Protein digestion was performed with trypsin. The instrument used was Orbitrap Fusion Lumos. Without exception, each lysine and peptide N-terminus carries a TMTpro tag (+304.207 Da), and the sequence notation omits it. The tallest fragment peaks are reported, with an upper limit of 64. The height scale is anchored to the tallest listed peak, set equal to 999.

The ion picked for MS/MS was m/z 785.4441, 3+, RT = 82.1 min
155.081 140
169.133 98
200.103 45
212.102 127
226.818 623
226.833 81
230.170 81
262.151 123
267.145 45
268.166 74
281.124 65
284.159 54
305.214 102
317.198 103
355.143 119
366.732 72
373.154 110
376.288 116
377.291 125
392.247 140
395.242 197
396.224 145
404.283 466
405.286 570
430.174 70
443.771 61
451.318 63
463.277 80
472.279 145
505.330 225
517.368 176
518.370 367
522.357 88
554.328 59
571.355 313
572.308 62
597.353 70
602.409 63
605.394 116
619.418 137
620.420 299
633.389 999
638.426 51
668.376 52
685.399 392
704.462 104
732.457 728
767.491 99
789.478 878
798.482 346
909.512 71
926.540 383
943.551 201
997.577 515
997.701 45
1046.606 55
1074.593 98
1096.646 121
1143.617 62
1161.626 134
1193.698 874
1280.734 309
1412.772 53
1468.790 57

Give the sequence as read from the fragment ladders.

The neutral mass calculated from the precursor m/z 785.4441 and charge 3+ is 2353.310 Da.

y ions in order from the C-terminus, measured from water plus a proton (19.018):
y2 262.151: +243.133 = a mass that would fit R + S
y? 571.355: +309.204 = an unassigned stretch
y? 685.399: +114.044 = N
y? 798.482: +113.083 = L/I
y? 926.540: +128.058 = Q
y? 997.577: +71.037 = A
y? 1096.646: +99.069 = V
y? 1193.698: +97.052 = P
y? 1280.734: +87.036 = S
y? 1468.790: +188.056 = a mass that would fit G + M
How far from the last y ion to MH+? 885.53 = an unassigned stretch

b series from the N-terminal end, starting value H+ (1.007):
b1 392.247: +391.240 = S with the terminal +304.21
b2 505.330: +113.083 = L/I
b3 633.389: +128.059 = Q
b4 732.457: +99.068 = V
b5 789.478: +57.021 = G
b7 943.551: +154.073 = a mass that would fit G + P
b8 1074.593: +131.042 = M
b9 1161.626: +87.033 = S

Across the two ladders, b 789.478 to the complement of y 1468.790: 97.06 = P
Across the two ladders, b 943.551 to the complement of y 1468.790: 57.02 = G

The steps fix SLQVGPGMSPVAQLN[gap 309.204][gap 243.133], where a mass stands for residues that they leave open. L = Leu or Ile.

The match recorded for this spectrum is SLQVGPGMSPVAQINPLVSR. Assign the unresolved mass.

- PLV: calculated 309.205, observed 309.204
- SR: calculated 243.133, observed 243.133
Whole peptide: calculated 2353.311 Da, measured 2353.310.

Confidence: almost certain
Peaks accounted for: 155.081 is GP internal, 200.103 is AQ internal, 212.102 is NP internal, 262.151 is y2, 268.166 is PVA internal, 284.159 is SPV internal, 305.214 is cleaved tag, 373.154 is PGMS internal, 392.247 is b1, 396.224 is PVAQ internal, 505.330 is b2, 554.328 is y5-NH3, 571.355 is y5, 597.353 is y11^2, 605.394 is a3, 633.389 is b3, 668.376 is y6-NH3, 685.399 is y6, 704.462 is a4, 732.457 is b4, 789.478 is b5, 798.482 is y7, 909.512 is y8-NH3, 926.540 is y8, 943.551 is b7, 997.577 is y9, 1074.593 is b8, 1096.646 is y10, 1143.617 is b9-H2O, 1161.626 is b9, 1193.698 is y11, 1280.734 is y12, 1468.790 is y14